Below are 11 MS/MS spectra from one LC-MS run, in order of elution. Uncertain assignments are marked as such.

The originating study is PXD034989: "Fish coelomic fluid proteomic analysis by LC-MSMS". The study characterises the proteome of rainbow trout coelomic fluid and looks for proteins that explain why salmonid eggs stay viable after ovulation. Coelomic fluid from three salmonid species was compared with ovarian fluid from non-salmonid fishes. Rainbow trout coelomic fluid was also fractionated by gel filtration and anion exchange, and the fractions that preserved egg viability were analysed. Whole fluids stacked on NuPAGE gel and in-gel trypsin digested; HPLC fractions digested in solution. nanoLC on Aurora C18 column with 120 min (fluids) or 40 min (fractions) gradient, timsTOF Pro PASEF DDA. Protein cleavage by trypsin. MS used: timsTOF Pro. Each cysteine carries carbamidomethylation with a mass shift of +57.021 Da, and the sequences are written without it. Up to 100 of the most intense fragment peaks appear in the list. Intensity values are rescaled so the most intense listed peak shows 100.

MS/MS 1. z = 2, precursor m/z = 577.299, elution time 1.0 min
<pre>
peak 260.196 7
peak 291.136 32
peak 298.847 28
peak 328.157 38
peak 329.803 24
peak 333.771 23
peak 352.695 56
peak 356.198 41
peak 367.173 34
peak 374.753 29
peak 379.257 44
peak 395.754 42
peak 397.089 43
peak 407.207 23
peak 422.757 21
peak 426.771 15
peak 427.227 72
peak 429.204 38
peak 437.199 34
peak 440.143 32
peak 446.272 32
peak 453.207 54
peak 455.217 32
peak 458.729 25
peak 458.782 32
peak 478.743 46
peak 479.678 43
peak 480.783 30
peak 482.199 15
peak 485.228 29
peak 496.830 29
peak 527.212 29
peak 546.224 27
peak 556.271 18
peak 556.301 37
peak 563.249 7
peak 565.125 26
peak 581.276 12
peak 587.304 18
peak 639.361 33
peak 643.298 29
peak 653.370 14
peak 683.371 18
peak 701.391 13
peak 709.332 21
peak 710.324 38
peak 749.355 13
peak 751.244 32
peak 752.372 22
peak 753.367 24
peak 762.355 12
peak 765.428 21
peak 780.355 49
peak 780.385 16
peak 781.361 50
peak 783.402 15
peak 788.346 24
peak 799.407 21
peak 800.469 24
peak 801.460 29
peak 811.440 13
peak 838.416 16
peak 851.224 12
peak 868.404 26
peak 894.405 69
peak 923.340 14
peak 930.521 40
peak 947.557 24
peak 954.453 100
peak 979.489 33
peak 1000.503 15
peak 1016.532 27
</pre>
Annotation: 260.196 y2 +LK, 701.391 y6, 800.469 y7 +V, 1016.532 y9 +SE, 453.207 b4, 291.136 b5^2 +Q, 709.332 b6 +Q, 780.355 b7 +A, 894.405 b8 +N, 556.301 y5-NH3, 563.249 b5-H2O, 762.355 b7-H2O
Putative peptide: HSEVQQANLK
Confidence: 0.90
Close rivals: none
PTMs: none

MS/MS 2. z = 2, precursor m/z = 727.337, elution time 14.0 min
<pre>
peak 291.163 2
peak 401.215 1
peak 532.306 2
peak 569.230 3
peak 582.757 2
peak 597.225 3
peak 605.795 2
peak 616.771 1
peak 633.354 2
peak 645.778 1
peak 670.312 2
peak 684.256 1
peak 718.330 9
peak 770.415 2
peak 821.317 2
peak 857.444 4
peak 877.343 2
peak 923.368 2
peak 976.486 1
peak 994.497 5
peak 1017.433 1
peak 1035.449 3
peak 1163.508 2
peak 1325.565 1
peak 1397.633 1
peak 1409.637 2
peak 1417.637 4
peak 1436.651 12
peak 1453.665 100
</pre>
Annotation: 532.306 y5, 569.230 b6, 1035.449 b10, 401.215 y4-H2O, 1017.433 b10-H2O, 645.778 b13-NH3^2, 718.330 precursor-H2O^2, 1453.665 precursor
Putative peptide: AGTHDSHESLASNK
Confidence: 0.60
Close rivals: none

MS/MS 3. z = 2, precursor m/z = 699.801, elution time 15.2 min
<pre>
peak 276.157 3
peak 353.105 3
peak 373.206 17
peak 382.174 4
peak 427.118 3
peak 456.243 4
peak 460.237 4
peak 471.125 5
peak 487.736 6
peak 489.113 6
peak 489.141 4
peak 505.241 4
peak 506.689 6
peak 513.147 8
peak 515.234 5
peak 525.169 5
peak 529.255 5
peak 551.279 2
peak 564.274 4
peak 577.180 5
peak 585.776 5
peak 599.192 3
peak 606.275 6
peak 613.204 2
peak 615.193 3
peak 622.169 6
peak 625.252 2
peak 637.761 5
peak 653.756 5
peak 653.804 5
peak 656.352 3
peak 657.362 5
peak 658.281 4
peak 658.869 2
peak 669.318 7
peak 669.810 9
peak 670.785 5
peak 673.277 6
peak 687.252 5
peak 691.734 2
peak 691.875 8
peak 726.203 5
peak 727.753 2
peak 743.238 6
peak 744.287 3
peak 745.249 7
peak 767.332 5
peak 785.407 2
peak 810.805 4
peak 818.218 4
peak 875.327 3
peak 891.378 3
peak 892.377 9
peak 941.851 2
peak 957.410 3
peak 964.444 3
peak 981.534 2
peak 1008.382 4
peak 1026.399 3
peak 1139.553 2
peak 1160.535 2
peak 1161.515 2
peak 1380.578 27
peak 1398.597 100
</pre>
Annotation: 276.157 y2 +EK, 373.206 y3 +P, 460.237 y4 +S, 1026.399 b10, 529.255 y5-H2O, 1008.382 b10-H2O, 1398.597 precursor
Putative peptide: FSTEDNSASSPEK
Confidence: 0.35
Close rivals: none

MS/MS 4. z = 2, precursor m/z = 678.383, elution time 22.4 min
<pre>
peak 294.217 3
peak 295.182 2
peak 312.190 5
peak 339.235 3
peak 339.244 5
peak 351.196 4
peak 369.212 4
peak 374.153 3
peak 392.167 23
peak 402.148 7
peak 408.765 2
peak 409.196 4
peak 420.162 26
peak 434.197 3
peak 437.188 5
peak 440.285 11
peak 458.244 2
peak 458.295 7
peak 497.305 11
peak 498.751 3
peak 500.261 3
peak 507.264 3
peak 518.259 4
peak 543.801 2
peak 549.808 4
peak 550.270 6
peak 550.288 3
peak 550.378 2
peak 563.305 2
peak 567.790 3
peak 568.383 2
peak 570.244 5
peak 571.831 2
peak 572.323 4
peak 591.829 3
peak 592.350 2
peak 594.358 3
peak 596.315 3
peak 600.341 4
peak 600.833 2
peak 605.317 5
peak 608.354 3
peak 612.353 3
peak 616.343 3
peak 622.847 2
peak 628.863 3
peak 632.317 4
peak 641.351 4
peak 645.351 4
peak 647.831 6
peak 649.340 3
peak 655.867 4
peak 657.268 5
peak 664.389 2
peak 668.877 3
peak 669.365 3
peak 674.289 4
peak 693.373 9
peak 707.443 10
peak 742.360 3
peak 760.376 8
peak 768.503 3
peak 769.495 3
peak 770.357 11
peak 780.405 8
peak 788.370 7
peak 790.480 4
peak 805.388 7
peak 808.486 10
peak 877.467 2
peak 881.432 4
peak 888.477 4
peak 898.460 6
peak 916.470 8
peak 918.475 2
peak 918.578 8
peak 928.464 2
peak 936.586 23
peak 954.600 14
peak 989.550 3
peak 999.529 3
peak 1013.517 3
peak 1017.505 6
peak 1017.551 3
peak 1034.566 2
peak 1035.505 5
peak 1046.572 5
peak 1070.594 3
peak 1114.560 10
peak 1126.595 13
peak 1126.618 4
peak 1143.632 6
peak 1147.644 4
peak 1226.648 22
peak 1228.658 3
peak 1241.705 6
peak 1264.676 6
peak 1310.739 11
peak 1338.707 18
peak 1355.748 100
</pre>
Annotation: none
Putative peptide: unknown

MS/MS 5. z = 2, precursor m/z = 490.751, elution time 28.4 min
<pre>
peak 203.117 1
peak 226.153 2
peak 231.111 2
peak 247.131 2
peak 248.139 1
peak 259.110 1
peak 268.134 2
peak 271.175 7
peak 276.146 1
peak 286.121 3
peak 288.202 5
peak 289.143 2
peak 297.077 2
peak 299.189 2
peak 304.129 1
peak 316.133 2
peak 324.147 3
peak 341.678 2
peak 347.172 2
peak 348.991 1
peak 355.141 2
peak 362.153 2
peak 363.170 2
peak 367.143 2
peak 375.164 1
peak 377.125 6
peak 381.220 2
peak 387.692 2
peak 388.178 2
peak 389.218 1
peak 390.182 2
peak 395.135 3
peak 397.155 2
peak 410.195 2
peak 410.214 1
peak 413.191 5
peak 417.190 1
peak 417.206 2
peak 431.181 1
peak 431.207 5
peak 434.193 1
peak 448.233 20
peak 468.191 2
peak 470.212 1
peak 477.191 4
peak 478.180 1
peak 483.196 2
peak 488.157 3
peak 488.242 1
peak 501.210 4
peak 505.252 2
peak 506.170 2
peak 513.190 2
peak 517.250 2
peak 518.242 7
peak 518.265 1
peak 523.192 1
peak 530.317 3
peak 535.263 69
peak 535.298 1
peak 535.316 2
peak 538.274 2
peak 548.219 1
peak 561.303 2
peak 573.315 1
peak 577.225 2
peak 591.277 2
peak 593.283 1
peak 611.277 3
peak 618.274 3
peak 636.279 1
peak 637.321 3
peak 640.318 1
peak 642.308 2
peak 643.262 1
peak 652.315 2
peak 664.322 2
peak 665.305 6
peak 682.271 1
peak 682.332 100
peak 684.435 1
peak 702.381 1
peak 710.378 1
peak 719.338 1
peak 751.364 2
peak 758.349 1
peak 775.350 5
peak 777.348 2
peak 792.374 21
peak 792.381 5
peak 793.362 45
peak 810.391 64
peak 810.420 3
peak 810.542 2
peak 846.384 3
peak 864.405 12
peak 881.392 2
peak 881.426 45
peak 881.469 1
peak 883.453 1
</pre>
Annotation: 288.202 y2 +LR, 448.233 y3 +C, 535.263 y4 +S, 268.134 y4^2, 682.332 y5 +F, 810.391 y6 +Q, 881.426 y7 +A, 431.207 y3-NH3, 517.250 y4-H2O, 518.242 y4-NH3, 664.322 y5-H2O, 665.305 y5-NH3, 792.381 y6-H2O, 793.362 y6-NH3, 864.405 y7-NH3, 271.175 a3, 347.172 internal-AQF, 377.125 internal-FSC-H2O, 395.135 internal-FSC, 523.192 internal-QFSC
Putative peptide: VAQFSCLR
Confidence: 0.98
Close rivals: none
PTMs: only the fixed ones

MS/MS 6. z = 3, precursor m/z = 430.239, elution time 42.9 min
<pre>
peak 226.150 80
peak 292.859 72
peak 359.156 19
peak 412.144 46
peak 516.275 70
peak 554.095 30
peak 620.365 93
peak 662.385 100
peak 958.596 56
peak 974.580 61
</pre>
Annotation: 516.275 y10^2, 662.385 b7
Putative peptide: SGLPPLPPPNGSR
Confidence: 0.25
Close rivals: none

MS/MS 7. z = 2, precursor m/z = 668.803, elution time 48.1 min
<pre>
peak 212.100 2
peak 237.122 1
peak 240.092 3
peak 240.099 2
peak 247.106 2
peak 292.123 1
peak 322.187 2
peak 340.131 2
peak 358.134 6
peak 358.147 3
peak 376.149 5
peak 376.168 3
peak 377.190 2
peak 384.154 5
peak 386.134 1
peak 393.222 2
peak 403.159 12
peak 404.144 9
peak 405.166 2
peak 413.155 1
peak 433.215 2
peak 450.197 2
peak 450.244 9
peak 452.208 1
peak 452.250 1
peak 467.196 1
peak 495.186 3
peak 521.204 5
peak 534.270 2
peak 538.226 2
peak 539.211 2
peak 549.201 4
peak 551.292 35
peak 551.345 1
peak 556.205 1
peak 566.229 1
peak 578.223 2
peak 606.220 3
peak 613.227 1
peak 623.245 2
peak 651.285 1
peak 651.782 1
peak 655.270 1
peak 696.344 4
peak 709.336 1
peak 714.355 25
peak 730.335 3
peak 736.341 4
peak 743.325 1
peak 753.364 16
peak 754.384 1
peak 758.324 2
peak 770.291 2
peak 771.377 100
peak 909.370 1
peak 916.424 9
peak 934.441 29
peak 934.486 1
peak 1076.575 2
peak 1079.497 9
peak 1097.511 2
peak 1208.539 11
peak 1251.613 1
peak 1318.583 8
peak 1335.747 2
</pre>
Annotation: 714.355 y5, 771.377 y6 +G, 1079.497 y9 +GNH, 1208.539 y10 +E, 566.229 b5, 623.245 b6 +G, 240.099 b2-H2O, 549.201 b5-NH3, 606.220 b6-NH3
Putative peptide: QEGNHGVYNYR
Confidence: 0.45
Close rivals: none

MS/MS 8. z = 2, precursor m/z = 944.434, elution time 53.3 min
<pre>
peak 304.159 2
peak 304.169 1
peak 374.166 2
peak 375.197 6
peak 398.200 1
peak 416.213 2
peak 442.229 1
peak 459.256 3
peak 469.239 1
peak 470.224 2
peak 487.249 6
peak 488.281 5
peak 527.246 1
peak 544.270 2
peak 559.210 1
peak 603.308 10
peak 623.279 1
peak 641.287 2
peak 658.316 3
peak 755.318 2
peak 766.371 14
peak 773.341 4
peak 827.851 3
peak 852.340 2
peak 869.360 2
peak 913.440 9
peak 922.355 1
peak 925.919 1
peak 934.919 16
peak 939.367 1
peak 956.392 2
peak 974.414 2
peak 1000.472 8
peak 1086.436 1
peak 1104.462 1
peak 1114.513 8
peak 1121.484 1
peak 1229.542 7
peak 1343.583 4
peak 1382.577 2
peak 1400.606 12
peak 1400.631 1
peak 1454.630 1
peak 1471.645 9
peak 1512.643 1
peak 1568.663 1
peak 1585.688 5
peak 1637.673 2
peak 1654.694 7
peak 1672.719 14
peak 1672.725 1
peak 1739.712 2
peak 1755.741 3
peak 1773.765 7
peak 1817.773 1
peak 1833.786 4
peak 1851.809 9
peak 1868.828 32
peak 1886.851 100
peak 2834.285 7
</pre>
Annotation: 304.159 y2 +ER, 375.197 y3 +A, 488.281 y4 +L, 603.308 y5 +D, 766.371 y6 +Y, 913.440 y7 +F, 1000.472 y8 +S, 1114.513 y9 +N, 1229.542 y10 +D, 1343.583 y11 +N, 1400.606 y12 +G, 1471.645 y13 +A, 1585.688 y14 +N, 1672.719 y15 +S, 1773.765 y16 +T, 416.213 b4, 487.249 b5 +A, 544.270 b6 +G, 658.316 b7 +N, 773.341 b8 +D, 974.414 b10 +NS, 1121.484 b11 +F, 1512.643 b14 +YDL, 1568.663 y14-NH3, 1654.694 y15-H2O, 827.851 y15-H2O^2, 1755.741 y16-H2O, 398.200 b4-H2O, 469.239 b5-H2O, 470.224 b5-NH3, 527.246 b6-NH3, 641.287 b7-NH3, 1104.462 b11-NH3, 459.256 a5, 934.919 precursor-H2O^2, 1886.851 precursor, 374.166 internal-TSNA
Putative peptide: LTSNAGNDNSFYDLAER with an M+1 precursor
Confidence: 0.90
Close rivals: none
PTMs: none

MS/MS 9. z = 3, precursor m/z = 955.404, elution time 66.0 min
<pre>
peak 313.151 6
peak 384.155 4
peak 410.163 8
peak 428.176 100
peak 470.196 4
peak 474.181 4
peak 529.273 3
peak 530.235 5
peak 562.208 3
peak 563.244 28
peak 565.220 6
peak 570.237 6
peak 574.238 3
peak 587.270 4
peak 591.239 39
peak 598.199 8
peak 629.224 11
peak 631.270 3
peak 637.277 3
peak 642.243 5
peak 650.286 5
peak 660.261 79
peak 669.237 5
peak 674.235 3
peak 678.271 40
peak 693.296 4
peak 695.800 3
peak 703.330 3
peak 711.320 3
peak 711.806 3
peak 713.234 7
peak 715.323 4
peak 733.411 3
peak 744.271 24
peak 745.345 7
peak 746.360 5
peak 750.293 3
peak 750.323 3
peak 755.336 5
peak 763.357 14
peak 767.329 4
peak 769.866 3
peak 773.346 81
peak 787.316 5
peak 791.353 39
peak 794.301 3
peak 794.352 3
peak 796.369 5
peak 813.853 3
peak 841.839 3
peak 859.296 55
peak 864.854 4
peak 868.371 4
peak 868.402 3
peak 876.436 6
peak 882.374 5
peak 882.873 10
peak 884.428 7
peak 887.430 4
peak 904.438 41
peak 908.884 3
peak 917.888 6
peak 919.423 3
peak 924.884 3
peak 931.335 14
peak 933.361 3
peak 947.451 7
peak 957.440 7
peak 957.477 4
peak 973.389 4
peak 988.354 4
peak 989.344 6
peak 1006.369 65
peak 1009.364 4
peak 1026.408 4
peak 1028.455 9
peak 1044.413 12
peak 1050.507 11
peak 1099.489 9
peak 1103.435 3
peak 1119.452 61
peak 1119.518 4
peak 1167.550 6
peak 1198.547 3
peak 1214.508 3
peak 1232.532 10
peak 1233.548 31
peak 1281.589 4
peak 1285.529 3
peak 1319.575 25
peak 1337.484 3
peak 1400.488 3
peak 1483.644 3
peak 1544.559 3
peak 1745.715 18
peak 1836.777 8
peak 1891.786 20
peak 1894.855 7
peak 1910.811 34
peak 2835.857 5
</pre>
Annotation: none
Putative peptide: no peptide assigned

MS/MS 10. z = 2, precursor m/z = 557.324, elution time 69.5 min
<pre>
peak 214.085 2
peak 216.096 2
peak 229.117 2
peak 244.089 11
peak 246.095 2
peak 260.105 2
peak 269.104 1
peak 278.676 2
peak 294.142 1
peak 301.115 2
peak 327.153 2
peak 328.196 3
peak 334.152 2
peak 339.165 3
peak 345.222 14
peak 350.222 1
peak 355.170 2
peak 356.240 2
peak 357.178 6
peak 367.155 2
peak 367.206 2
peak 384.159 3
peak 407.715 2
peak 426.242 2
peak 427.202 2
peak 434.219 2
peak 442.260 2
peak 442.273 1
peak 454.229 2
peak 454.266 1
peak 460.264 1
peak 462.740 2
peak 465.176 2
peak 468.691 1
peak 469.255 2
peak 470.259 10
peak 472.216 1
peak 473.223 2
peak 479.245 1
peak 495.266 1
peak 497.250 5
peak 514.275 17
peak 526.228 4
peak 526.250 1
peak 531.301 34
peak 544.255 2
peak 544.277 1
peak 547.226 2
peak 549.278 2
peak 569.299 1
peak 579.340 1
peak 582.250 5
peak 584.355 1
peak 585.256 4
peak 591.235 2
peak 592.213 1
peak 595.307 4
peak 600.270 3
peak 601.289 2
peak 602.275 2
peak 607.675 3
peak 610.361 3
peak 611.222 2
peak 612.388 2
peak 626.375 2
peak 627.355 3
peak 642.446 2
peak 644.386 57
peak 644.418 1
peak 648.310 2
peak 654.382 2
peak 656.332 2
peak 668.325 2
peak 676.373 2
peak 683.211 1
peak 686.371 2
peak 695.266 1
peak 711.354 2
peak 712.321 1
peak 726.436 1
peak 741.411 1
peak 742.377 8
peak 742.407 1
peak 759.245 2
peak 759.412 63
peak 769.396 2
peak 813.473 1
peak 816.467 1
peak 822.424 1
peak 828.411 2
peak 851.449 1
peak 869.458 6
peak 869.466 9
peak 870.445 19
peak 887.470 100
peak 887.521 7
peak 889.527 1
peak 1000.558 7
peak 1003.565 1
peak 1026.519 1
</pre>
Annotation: 345.222 y3 +GIR, 531.301 y4 +W, 644.386 y5 +I, 759.412 y6 +D, 887.470 y7 +Q, 1000.558 y8 +I, 470.259 b4, 328.196 y3-NH3, 514.275 y4-NH3, 627.355 y5-NH3, 869.466 y7-H2O, 870.445 y7-NH3, 229.117 internal-DI, 357.178 internal-IQD, 472.216 internal-DIWG
Putative peptide: LIQDIWGIR
Confidence: 0.98
Close rivals: none
PTMs: none

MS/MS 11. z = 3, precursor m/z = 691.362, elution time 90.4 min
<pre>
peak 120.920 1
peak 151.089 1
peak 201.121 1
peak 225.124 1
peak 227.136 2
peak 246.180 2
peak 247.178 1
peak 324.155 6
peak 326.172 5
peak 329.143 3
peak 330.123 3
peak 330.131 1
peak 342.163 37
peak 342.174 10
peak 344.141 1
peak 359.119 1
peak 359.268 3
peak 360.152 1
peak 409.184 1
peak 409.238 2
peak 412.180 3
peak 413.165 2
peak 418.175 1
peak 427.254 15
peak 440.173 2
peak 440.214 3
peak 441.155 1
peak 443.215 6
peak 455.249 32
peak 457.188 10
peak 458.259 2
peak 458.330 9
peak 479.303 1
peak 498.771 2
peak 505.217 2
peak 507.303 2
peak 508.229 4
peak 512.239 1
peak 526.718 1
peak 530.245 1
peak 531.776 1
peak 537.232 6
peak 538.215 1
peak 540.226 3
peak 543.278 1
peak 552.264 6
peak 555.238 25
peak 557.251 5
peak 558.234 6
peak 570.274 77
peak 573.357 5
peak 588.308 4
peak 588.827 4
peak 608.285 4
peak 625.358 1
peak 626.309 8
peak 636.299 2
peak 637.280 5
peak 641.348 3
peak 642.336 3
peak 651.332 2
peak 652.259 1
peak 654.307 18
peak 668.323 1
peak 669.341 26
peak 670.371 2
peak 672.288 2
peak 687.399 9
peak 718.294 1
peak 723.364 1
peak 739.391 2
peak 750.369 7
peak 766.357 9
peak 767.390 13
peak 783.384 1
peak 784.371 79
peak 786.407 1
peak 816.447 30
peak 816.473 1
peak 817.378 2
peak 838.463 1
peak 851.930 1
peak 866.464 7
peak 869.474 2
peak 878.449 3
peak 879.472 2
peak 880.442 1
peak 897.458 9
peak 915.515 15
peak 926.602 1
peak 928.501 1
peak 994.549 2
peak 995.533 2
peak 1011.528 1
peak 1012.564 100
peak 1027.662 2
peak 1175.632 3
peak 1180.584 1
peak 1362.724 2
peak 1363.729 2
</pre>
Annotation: none
Putative peptide: none found